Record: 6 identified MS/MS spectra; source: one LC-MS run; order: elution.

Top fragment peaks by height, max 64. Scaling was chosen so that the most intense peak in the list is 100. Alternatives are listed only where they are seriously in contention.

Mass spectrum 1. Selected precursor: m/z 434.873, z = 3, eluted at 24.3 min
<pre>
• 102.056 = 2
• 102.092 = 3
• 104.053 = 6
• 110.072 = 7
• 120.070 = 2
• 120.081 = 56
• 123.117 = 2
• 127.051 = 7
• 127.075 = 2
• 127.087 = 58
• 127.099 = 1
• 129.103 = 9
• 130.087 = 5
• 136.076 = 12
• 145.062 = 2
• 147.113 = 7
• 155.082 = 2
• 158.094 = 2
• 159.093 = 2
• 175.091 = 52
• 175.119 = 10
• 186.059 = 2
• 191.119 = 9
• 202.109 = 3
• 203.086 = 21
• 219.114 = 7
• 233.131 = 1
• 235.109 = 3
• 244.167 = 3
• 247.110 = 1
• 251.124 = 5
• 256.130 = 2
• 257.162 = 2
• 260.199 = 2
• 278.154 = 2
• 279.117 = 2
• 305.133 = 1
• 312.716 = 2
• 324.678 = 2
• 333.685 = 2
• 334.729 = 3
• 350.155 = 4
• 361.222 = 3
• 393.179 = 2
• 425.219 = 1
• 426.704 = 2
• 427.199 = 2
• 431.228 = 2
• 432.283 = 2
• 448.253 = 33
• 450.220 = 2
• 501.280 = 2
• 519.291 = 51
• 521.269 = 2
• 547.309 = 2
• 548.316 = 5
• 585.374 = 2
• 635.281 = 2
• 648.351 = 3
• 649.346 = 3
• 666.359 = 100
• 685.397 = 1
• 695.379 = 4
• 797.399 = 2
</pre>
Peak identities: 120.081 is immonium F, 129.103 is y1-H2O, 130.087 is y1-NH3, 147.113 is y1, 427.199 is b7++, 450.220 is y4, 635.281 is b5
Candidate sequences:
#1 TDRDFFASTDK - highly likely, 90%
Elemental formula: C56H83N15O21; Matched intensity: 15%; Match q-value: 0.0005; Stretches of unproven order: T1-F5, F6-A7, S8-D10
Probably mixed in: AMFASSVR (2+), giving 175.119 is y1, 203.086 is b2, 350.155 is b3, 361.222 is y3, 448.253 is y4, 519.291 is y5, 666.359 is y6, 797.399 is y7

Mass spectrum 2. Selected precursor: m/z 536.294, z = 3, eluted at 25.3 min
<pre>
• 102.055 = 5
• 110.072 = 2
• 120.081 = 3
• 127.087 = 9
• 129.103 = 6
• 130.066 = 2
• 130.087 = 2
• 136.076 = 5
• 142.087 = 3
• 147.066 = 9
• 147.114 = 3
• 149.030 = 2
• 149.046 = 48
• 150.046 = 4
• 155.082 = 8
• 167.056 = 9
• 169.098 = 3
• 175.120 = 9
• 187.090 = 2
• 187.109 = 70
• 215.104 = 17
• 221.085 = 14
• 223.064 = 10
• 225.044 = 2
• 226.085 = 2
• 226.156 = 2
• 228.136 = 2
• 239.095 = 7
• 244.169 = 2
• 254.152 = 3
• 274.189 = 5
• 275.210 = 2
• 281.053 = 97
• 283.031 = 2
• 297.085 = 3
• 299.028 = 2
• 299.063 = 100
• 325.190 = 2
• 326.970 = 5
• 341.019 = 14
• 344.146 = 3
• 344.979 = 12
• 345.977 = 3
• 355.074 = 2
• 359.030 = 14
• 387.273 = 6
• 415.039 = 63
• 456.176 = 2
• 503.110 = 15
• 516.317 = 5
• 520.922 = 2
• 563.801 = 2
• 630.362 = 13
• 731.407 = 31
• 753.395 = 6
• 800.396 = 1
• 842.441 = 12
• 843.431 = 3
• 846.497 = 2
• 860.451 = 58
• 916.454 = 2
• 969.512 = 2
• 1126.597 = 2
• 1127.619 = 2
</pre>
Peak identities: 102.055 is immonium E, 110.072 is immonium H, 127.087 is a2, 129.103 is y1-H2O, 130.087 is y1-NH3, 136.076 is immonium Y, 147.114 is y1, 155.082 is b2, 187.109 is y3-NH3++, 226.156 is a3, 254.152 is b3, 275.210 is y2, 563.801 is y9++, 753.395 is y6, 916.454 is y7, 1126.597 is y9
Candidate sequences:
#1 GPVINPLYPHEDKK - almost certain, 99%
Elemental formula: C74H115N19O21; Matched intensity: 17%; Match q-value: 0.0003; Stretches of unproven order: G1-P2, I4-N5, P6-L7, P9-D12

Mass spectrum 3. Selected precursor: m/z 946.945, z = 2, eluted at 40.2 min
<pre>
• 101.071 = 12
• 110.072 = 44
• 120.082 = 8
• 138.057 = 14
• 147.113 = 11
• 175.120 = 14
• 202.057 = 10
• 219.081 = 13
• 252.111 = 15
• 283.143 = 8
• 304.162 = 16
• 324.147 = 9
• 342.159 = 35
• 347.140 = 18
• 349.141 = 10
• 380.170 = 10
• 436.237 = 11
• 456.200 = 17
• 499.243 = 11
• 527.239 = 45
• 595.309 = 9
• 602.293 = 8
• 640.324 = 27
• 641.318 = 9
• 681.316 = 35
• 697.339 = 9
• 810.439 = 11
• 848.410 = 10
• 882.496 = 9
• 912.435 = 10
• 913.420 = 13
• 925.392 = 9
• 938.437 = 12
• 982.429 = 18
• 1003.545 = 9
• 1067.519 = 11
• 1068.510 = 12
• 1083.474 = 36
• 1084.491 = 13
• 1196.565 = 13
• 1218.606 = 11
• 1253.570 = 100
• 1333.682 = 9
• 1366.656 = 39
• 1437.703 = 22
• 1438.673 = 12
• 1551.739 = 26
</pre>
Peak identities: 110.072 is immonium H, 120.082 is immonium F, 175.120 is y1, 252.111 is int. HN, 304.162 is y2, 324.147 is b3-H2O, 342.159 is b3, 380.170 is int. GHNA, 456.200 is b4, 499.243 is a5, 527.239 is b5, 640.324 is b6, 681.316 is y5, 697.339 is b7, 810.439 is b8, 925.392 is y7, 938.437 is p-NH3++, 982.429 is y8, 1083.474 is y9, 1196.565 is y10, 1253.570 is y11, 1366.656 is y12, 1437.703 is y13, 1551.739 is y14
Candidate sequences:
#1 FGHNAIGLTGEDTFEER - almost certain, 99%
Elemental formula: C82H121N23O29; Matched intensity: 70%; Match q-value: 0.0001; Stretches of unproven order: F1-H3, E11-D12, T13-E15

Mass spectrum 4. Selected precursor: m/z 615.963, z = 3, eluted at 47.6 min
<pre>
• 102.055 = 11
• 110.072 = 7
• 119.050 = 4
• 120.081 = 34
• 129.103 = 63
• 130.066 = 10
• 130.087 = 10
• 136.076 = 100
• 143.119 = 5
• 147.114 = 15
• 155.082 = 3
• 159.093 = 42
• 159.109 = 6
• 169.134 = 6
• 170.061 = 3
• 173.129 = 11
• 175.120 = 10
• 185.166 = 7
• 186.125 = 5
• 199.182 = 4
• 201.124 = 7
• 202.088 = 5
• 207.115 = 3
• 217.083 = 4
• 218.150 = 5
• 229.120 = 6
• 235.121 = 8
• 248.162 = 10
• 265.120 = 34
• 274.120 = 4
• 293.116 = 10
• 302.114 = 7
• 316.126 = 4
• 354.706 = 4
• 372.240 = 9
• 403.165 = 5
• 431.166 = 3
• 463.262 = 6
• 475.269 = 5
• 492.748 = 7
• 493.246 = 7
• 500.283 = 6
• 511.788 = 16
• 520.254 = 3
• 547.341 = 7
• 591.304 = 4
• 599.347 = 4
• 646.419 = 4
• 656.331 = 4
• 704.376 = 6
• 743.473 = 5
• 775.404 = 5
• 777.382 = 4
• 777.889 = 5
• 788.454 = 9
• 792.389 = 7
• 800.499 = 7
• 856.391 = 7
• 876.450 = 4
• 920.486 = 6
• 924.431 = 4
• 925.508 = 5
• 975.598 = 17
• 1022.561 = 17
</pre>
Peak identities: 102.055 is immonium E, 110.072 is immonium H, 129.103 is y1-H2O, 130.087 is y1-NH3, 136.076 is immonium Y, 147.114 is y1, 159.093 is immonium W, 217.083 is int. TD, 235.121 is int. PH, 248.162 is y2, 265.120 is a2, 274.120 is int. DW-CO, 293.116 is b2, 302.114 is int. DW, 403.165 is int. TDW, 463.262 is y9++, 511.788 is y10++, 520.254 is int. PHDVA, 777.382 is y14++, 777.889 is y14++ isotope, 788.454 is y8, 925.508 is y9, 1022.561 is y10
Candidate sequences:
#1 YETDWEPHDVAALATK - highly likely, 90%
Elemental formula: C83H120N20O28; Matched intensity: 60%; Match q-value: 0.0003; Stretches of unproven order: Y1-E2, T3-E6, D9-A14

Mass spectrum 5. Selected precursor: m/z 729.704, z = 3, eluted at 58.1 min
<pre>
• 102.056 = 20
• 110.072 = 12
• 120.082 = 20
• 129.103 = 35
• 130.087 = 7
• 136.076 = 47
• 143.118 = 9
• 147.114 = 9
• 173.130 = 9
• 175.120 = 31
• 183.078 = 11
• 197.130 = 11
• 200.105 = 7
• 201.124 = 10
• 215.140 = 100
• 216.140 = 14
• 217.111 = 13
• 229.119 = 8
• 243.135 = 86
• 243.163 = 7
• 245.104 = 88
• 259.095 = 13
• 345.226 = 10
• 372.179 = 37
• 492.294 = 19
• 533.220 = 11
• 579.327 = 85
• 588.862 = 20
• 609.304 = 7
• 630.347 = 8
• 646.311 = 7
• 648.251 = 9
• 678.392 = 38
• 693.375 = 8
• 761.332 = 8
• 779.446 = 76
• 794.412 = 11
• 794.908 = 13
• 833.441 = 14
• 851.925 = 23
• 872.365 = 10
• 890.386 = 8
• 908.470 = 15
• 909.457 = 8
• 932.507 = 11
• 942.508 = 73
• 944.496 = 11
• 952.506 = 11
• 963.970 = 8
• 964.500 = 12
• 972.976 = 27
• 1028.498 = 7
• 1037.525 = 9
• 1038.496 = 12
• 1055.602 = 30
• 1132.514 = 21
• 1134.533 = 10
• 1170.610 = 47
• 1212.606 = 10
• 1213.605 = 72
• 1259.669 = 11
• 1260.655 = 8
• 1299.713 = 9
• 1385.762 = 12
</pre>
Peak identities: 102.056 is immonium E, 120.082 is immonium F, 136.076 is immonium Y, 173.130 is int. TV-CO, 175.120 is y1, 201.124 is int. TV, 215.140 is a2, 229.119 is int. ID, 243.135 is b2, 259.095 is int. EE, 345.226 is y3, 372.179 is b3, 492.294 is y4, 579.327 is y5, 678.392 is y6, 693.375 is y12++, 779.446 is y7, 794.412 is y14++, 794.908 is y14++ isotope, 851.925 is y15++, 908.470 is y16++, 942.508 is y8, 963.970 is y17-H2O++, 972.976 is y17++, 1028.498 is y18-H2O++, 1037.525 is y18++, 1055.602 is y9, 1132.514 is b10, 1170.610 is y10, 1385.762 is y12
Candidate sequences:
#1 LEEIDSDSKDIYTVSFGIR - almost certain, 99%
Elemental formula: C96H151N23O35; Matched intensity: 64%; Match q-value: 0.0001; Stretches of unproven order: S6-D7, S8-K9, G17-I18

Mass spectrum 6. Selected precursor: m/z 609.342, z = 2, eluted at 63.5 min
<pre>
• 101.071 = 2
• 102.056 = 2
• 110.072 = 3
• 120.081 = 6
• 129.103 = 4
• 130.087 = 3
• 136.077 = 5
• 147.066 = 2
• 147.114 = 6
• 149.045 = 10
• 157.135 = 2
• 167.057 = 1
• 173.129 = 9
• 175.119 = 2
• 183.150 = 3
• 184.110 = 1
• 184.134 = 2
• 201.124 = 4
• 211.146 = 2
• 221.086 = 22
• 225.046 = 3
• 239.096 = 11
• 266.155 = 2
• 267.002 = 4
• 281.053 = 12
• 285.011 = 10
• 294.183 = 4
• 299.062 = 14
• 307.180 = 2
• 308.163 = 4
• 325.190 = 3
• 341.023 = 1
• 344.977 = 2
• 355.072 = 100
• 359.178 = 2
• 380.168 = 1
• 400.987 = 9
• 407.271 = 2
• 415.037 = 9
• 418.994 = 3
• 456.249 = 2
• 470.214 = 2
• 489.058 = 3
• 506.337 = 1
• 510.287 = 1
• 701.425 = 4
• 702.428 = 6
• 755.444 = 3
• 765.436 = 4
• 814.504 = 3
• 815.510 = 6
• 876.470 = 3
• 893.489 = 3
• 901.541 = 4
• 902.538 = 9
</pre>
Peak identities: 101.071 is immonium Q, 120.081 is immonium F, 129.103 is y1-H2O, 130.087 is y1-NH3, 147.114 is y1, 184.110 is a2, 294.183 is y2, 307.180 is b3-H2O, 308.163 is b3-NH3, 325.190 is b3, 407.271 is y3, 506.337 is y4, 765.436 is y7, 876.470 is y8-NH3, 893.489 is y8
Candidate sequences:
#1 NPIQGMAVIFK - highly likely, 90%
Elemental formula: C56H92N14O14S; Matched intensity: 14%; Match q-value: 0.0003; Stretches of unproven order: N1-I3, G5-A7

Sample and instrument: The sample analysed here came from Saccharomyces cerevisiae. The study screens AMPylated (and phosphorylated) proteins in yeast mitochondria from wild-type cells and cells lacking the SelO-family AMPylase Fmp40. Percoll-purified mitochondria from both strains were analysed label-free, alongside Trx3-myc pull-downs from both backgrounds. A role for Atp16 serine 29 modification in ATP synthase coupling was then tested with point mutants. Conditions of this sample: material: mitochondria; genotype: fmp40 deletion; method: Orbitrap Exploris 480, DDA positive mode. enzyme=trypsin. Peptide fragmentation: HCD.